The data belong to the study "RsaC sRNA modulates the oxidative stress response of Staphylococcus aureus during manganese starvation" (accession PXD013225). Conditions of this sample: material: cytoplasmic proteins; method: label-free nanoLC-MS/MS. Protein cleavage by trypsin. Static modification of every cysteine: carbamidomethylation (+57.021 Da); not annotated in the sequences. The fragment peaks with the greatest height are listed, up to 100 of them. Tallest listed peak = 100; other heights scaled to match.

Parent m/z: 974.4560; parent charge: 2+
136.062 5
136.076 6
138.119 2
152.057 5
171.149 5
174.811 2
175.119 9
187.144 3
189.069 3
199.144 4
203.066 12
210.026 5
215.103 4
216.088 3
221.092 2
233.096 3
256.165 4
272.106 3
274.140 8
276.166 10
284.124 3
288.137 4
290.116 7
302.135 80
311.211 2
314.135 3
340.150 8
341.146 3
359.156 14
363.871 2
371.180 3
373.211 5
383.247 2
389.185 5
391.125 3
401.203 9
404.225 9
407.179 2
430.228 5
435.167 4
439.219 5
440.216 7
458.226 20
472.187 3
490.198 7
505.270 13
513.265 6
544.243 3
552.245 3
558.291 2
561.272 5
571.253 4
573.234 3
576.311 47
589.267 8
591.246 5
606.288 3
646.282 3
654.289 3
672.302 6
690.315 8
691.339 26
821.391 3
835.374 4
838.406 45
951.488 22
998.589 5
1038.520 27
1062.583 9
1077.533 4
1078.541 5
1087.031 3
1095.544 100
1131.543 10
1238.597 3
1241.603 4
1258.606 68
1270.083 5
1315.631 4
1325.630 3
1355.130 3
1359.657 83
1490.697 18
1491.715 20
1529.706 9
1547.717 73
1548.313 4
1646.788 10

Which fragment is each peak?
y1 +R (175.119) | y2 +T (276.166) | y3 +Q (404.225) | y4 +T (505.270) | y5 +A (576.311) | y6 +D (691.339) | y7 +F (838.406) | y8 +L (951.488) | y9 +S (1038.520) | y10 +G (1095.544) | y11 +Y (1258.606) | y12 +T (1359.657) | y13 +M (1490.697) | y14 +G (1547.717) | y15 +V (1646.788) | b2 +SD (203.066) | b3 +V (302.135) | b4 +V (401.203) | b5 +G (458.226) | b6 +M (589.267) | b7 +T (690.315) | y10-18 (1077.533) | y14-18 (1529.706) | b3-18 (284.124) | b5-18 (440.216) | b6-18 (571.253) | b7-18 (672.302) | b8-18 (835.374) | a3 (274.140) | a4 (373.211) | a5 (430.228) | a6 (561.272) | VV-28 internal (171.149) | GM internal (189.069) | VV internal (199.144) | DV internal (215.103) | YG internal (221.092) | MT internal (233.096) | VVG internal (256.165) | GMT-18 internal (272.106) | VGM internal (288.137) | GMT internal (290.116) | VGMT internal (389.185) | Y immonium (136.076) | y10-18 iso1 (1078.541)

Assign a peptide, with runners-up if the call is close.
SDVVGMTYGSLFDATQTR
Confidence: secure, 99%

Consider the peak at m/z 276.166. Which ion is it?
The signal at m/z 276.166 is annotated y2: the last 2 residues (TR), charge 1+.

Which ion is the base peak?
The ion y10 gives the peak at m/z 1095.544; it corresponds to the last 10 residues (GSLFDATQTR), charge 1+.

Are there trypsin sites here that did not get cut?
Missed sites: 0.